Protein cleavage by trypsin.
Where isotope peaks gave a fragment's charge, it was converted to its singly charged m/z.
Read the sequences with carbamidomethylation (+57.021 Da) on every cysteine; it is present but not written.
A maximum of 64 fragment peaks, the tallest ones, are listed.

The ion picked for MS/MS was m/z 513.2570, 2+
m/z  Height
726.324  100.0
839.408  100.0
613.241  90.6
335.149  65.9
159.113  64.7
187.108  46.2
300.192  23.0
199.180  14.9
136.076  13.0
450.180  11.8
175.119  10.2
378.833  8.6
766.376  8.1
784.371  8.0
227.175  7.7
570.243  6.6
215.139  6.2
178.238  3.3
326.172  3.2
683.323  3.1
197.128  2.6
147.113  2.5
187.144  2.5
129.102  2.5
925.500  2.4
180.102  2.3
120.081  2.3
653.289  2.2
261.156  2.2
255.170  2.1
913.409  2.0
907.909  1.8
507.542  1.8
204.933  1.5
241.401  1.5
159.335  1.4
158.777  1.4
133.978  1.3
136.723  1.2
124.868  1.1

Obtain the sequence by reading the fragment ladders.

The precursor at m/z 513.2570 with charge 2+ has a neutral mass of 1024.499 Da.

y ions: C-terminus first, starting mass water plus a proton (19.018):
y1 175.119: +156.101 = R
y2 335.149: +160.030 = C(+57.02)
y3 450.180: +115.031 = D
y4 613.241: +163.061 = Y
y5 726.324: +113.083 = L/I
y6 839.408: +113.084 = L/I
From the last y ion up to MH+: 186.10 = possibly W, or S + V (order not shown)

b ladder, starting at 1.007 for a proton, read from the N-terminus:
b2 187.108: +186.101 = possibly S + V (order not shown)
b3 300.192: +113.084 = L/I

Partial sequence: <gap 186.101>LLYDCR. Leu and Ile weigh the same, so both are written L.

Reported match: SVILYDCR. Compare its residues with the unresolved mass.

SV accounts for the 186.101 gap (calc. 186.100).
Its calculated mass is 1024.501 Da, and the precursor gives 1024.499.

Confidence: confident, 99%
Assigned peaks: 726.324 = y5, 839.408 = y6, 613.241 = y4, 335.149 = y2, 159.113 = a2, 187.108 = b2, 300.192 = b3, 199.180 = int IL-CO, 136.076 = immonium Y, 450.180 = y3, 175.119 = y1, 227.175 = int IL